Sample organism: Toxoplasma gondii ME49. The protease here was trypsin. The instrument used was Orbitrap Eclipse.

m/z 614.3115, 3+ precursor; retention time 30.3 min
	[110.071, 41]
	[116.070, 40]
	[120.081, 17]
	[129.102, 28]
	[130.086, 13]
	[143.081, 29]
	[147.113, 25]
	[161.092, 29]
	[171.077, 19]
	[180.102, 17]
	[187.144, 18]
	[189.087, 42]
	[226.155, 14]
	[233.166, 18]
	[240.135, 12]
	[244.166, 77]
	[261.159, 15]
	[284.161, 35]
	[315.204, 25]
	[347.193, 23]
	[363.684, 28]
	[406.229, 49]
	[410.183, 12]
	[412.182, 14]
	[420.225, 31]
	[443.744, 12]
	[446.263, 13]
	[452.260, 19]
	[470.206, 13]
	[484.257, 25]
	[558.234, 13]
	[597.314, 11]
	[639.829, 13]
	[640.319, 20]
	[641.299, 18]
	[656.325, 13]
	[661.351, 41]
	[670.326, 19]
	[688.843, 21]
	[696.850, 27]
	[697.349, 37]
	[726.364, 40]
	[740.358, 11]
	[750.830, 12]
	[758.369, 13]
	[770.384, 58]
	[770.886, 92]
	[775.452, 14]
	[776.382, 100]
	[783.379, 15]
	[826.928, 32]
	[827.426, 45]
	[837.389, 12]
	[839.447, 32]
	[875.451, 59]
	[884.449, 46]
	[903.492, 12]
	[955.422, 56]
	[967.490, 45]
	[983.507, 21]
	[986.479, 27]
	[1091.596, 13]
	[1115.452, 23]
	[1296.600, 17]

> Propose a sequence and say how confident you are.
STLFNTGHVTTTEHAPK
ID confidence: 0.99
Could also be: n/a

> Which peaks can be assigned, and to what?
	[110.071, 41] imm(H)
	[116.070, 40] ?
	[120.081, 17] imm(F)
	[129.102, 28] y1-H2O
	[130.086, 13] y1-NH3
	[143.081, 29] ?
	[147.113, 25] y1
	[161.092, 29] a2
	[171.077, 19] b2-H2O
	[180.102, 17] ?
	[187.144, 18] ?
	[189.087, 42] b2
	[226.155, 14] y2-H2O
	[233.166, 18] ?
	[240.135, 12] ?
	[244.166, 77] y2
	[261.159, 15] ?
	[284.161, 35] b3-H2O
	[315.204, 25] y3
	[347.193, 23] ?
	[363.684, 28] ?
	[406.229, 49] ?
	[410.183, 12] ?
	[412.182, 14] ?
	[420.225, 31] ?
	[443.744, 12] ?
	[446.263, 13] ?
	[452.260, 19] y4
	[470.206, 13] ?
	[484.257, 25] ?
	[558.234, 13] ?
	[597.314, 11] ?
	[639.829, 13] y12++
	[640.319, 20] ?
	[641.299, 18] ?
	[656.325, 13] ?
	[661.351, 41] ?
	[670.326, 19] ?
	[688.843, 21] ?
	[696.850, 27] y13++
	[697.349, 37] y13++ M+1
	[726.364, 40] ?
	[740.358, 11] ?
	[750.830, 12] ?
	[758.369, 13] ?
	[770.384, 58] y14++
	[770.886, 92] y14++ M+1
	[775.452, 14] ?
	[776.382, 100] ?
	[783.379, 15] ?
	[826.928, 32] y15++
	[827.426, 45] y15++ M+1
	[837.389, 12] ?
	[839.447, 32] ?
	[875.451, 59] ?
	[884.449, 46] y8
	[903.492, 12] ?
	[955.422, 56] ?
	[967.490, 45] ?
	[983.507, 21] y9
	[986.479, 27] ?
	[1091.596, 13] ?
	[1115.452, 23] ?
	[1296.600, 17] ?